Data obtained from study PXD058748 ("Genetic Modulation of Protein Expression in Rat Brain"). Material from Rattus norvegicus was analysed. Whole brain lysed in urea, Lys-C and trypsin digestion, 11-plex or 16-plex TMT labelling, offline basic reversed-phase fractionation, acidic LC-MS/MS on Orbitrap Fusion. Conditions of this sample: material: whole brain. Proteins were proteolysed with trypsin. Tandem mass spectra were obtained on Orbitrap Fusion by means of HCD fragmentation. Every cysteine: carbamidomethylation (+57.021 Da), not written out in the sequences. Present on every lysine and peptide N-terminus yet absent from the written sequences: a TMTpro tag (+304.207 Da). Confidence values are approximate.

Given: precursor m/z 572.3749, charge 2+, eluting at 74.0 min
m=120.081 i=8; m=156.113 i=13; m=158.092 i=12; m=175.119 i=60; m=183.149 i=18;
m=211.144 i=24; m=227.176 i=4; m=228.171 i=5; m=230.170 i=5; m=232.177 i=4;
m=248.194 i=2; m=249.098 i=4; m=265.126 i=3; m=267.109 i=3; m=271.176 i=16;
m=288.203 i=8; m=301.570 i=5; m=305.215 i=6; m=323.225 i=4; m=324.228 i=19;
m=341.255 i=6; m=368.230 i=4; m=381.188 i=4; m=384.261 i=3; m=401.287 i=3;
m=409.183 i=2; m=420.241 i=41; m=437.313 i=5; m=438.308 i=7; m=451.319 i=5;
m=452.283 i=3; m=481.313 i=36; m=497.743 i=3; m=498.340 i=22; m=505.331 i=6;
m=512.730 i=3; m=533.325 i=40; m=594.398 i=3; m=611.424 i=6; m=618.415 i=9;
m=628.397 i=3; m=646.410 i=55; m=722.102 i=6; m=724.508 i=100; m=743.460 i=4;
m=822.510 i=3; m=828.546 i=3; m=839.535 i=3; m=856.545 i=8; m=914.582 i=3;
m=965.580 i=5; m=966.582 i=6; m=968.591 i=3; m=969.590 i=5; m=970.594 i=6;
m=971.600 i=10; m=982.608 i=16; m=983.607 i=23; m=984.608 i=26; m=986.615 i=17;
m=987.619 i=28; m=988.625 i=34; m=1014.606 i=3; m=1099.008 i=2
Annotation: y1 +R at 175.12 | y2 +L at 288.20 | y3 +L at 401.29 | y4 +P at 498.34 | y5 +L at 611.42 | y6 +L at 724.51 | b1 +D at 420.24 | b2 +L at 533.33 | b3 +L at 646.41 | b4 +P at 743.46 | b5 +L at 856.55 | y1-NH3 at 158.09 | y2-NH3 at 271.18 | y3-NH3 at 384.26 | y4-NH3 at 481.31 | y5-NH3 at 594.40 | b3-H2O at 628.40 | a2 at 505.33 | a3 at 618.42 | a5 at 828.55 | internal LP-CO at 183.15 | internal LP at 211.14 | internal LL at 227.18 | internal LLP at 324.23 | internal LLPL at 437.31 | tag ion at 305.22
Candidates, best first:
#1 DLLPLLR | tentative, 50%
#2 DLLPLIR | tentative, 50%
Measured neutral mass: 1142.735 Da